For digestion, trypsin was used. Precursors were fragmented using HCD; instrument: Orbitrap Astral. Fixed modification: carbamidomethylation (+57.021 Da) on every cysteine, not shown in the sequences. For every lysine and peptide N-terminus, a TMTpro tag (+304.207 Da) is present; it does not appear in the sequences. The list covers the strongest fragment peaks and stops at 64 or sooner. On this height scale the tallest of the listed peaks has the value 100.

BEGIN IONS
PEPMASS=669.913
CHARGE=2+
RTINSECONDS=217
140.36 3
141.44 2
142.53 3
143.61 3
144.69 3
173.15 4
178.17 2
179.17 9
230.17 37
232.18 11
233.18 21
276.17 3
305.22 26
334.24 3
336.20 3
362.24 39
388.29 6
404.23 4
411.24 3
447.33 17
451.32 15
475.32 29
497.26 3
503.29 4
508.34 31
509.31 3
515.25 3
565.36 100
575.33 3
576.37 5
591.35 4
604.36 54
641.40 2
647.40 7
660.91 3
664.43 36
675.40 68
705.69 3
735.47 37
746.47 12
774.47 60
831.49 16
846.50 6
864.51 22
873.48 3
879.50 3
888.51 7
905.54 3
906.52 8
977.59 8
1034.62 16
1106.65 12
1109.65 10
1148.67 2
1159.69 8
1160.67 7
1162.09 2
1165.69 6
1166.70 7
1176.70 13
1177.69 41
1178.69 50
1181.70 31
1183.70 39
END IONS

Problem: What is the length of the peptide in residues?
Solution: It has 8 residues.

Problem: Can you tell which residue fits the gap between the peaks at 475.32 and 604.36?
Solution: Observed 129.04, residue mass 129.04, matched to glutamate (E).

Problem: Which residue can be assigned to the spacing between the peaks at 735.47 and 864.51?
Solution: The separation is 129.04, consistent with glutamate (E) at residue mass 129.04.

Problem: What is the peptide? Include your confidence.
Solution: GIEAVGGK [firm]

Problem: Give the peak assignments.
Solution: y1 451.32, y2 508.34, y3 565.36, y4 664.43, y5 735.47, y6 864.51, y7 977.59, b1 362.24, b2 475.32, b3 604.36, b4 675.40, b5 774.47, b6 831.49, b7 888.51, y4-NH3 647.40, y6-H2O 846.50, a1 334.24, a2 447.33, a3 576.37, a5 746.47, prec-H2O++ 660.91, whole tag 305.22